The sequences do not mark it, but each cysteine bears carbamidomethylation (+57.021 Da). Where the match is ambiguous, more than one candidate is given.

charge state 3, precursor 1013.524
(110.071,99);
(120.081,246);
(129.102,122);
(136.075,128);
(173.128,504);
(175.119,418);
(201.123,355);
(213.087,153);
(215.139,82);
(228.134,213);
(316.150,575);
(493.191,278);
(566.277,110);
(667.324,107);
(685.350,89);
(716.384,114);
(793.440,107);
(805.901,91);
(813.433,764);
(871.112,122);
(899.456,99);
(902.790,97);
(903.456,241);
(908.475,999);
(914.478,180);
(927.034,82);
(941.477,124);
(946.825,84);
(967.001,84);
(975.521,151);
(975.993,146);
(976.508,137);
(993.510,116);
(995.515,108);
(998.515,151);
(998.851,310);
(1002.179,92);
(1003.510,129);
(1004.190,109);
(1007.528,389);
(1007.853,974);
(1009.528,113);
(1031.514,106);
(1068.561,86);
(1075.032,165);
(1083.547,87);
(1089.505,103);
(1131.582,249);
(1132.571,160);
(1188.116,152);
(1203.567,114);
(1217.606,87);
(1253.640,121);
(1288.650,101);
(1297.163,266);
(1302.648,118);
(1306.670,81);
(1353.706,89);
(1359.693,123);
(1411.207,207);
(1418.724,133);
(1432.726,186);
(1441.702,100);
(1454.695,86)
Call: TVDISMILSEAIRRIHNGESMSYLFR
ID confidence: 0.90
Mods: none; Theoretical neutral mass: 3037.5477 Da; Measured neutral mass: 3037.550 Da; Order not shown by the fragments: T1-V2, I4-L8, S9-R14, I15-N17, G18-E19, S20-Y23, L24-F25
Peak labels:
ion	m/z
y1 +R	175.119
y9	1089.505
y18(2+)	1083.547
y23(3+)	908.475
b2 +TV	201.123
b3 +D	316.150
b14(2+)	793.440
b19(2+)	1068.561
b23(2+)	1302.648
b25(2+) +LF	1432.726
y17-NH3(2+)	1031.514
y18-NH3(2+)	1075.032
y19-NH3(2+)	1131.582
y20-NH3(2+)	1188.116
y21-NH3(2+)	1253.640
y22-NH3(2+)	1297.163
y23-NH3(2+)	1353.706
y24-NH3(2+)	1411.207
a2	173.128
precursor-H2O(3+)	1007.528
precursor-NH3(3+)	1007.853
imm(H)	110.071
imm(F)	120.081
imm(Y)	136.075

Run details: Sample species: Homo sapiens. Proteolysis was carried out with trypsin. Which fragmentation method? HCD.